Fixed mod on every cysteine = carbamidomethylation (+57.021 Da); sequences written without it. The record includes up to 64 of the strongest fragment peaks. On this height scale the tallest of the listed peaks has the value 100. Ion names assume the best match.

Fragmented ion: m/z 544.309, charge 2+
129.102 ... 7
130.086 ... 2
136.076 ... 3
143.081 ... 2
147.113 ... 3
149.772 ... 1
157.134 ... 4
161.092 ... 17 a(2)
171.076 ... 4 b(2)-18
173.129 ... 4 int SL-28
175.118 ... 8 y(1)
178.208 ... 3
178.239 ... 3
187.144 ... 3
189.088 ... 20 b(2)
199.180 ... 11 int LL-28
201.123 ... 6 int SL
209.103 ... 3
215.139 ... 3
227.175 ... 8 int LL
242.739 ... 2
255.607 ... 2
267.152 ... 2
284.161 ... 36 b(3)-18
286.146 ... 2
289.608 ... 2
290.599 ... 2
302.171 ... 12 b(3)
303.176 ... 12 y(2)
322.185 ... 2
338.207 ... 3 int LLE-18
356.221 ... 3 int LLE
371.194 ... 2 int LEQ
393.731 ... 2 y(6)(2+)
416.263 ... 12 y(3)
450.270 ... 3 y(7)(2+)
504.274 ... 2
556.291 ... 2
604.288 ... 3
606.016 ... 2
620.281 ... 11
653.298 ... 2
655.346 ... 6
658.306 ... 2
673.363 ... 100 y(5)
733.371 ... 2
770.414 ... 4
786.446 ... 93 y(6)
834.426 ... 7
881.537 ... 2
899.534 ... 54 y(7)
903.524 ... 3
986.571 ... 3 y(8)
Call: TSLLEQLQR (confident)
Elemental formula: C46H82N14O16 | Matched intensity: 81% | Observed mass: 1086.603 Da | Residues whose order the peaks leave open: E5-Q6

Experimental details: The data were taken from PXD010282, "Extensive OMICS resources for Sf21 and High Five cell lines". Species listed for the study: Spodoptera frugiperda and Trichoplusia ni. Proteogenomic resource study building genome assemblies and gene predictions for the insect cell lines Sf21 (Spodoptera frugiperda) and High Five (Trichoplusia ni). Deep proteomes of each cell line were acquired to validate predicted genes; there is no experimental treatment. Sample details: strain: High Five; material: cells; extract: tryptic peptides, high pH reversed-phase prefractionated; method: MaxQuant Andromeda peak list, HCD FTMS. Digestion: trypsin. Fragment m/z values are singly charged equivalents where a charge could be assigned, and as recorded otherwise.